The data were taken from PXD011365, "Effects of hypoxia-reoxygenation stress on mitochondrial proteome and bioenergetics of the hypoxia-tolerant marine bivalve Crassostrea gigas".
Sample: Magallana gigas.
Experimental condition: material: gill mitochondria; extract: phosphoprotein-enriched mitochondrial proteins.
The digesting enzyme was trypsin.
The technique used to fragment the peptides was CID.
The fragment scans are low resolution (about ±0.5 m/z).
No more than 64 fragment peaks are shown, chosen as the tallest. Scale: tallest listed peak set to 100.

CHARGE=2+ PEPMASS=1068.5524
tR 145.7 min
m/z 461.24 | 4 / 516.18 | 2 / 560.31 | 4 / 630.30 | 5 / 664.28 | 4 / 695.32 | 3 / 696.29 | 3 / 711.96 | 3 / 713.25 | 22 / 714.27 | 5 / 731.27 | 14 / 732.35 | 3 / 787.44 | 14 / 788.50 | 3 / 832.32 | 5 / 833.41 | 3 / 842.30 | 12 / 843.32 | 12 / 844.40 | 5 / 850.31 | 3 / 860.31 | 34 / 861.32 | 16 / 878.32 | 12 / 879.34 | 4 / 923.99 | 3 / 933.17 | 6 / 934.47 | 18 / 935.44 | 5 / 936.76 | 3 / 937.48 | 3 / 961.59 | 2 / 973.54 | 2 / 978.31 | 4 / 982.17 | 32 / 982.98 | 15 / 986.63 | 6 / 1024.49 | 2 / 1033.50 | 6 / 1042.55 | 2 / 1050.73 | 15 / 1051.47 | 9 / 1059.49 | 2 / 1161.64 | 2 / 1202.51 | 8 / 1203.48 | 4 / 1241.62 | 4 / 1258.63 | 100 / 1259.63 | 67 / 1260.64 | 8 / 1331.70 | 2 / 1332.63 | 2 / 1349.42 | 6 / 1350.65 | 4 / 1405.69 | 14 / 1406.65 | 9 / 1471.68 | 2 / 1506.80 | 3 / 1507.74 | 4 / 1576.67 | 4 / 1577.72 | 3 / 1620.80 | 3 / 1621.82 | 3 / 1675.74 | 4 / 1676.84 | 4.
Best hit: [Carbamidomethyl]-TLEDNTFPQVFNIVNTVK, 65%
Labelled peaks:
m/z 461.24 | 4 y4 / 516.18 | 2 b4 / 560.31 | 4 y5 / 630.30 | 5 b5 / 664.28 | 4 n/a / 695.32 | 3 n/a / 696.29 | 3 n/a / 711.96 | 3 n/a / 713.25 | 22 b6-H2O / 714.27 | 5 n/a / 731.27 | 14 b6 / 732.35 | 3 b6 13C / 787.44 | 14 y7 / 788.50 | 3 y7 13C / 832.32 | 5 n/a / 833.41 | 3 n/a / 842.30 | 12 n/a / 843.32 | 12 n/a / 844.40 | 5 n/a / 850.31 | 3 a7 / 860.31 | 34 b7-H2O / 861.32 | 16 n/a / 878.32 | 12 b7 / 879.34 | 4 b7 13C / 923.99 | 3 n/a / 933.17 | 6 n/a / 934.47 | 18 y8 / 935.44 | 5 y8 13C / 936.76 | 3 n/a / 937.48 | 3 n/a / 961.59 | 2 n/a / 973.54 | 2 n/a / 978.31 | 4 n/a / 982.17 | 32 n/a / 982.98 | 15 n/a / 986.63 | 6 n/a / 1024.49 | 2 n/a / 1033.50 | 6 y9 / 1042.55 | 2 n/a / 1050.73 | 15 n/a / 1051.47 | 9 n/a / 1059.49 | 2 parent-H2O^2 / 1161.64 | 2 y10 / 1202.51 | 8 b10 / 1203.48 | 4 b10 13C / 1241.62 | 4 y11-NH3 / 1258.63 | 100 y11 / 1259.63 | 67 y11 13C / 1260.64 | 8 n/a / 1331.70 | 2 b11-H2O / 1332.63 | 2 n/a / 1349.42 | 6 n/a / 1350.65 | 4 n/a / 1405.69 | 14 y12 / 1406.65 | 9 y12 13C / 1471.68 | 2 n/a / 1506.80 | 3 y13 / 1507.74 | 4 n/a / 1576.67 | 4 b13 / 1577.72 | 3 b13 13C / 1620.80 | 3 y14 / 1621.82 | 3 y14 13C / 1675.74 | 4 b14 / 1676.84 | 4 b14 13C.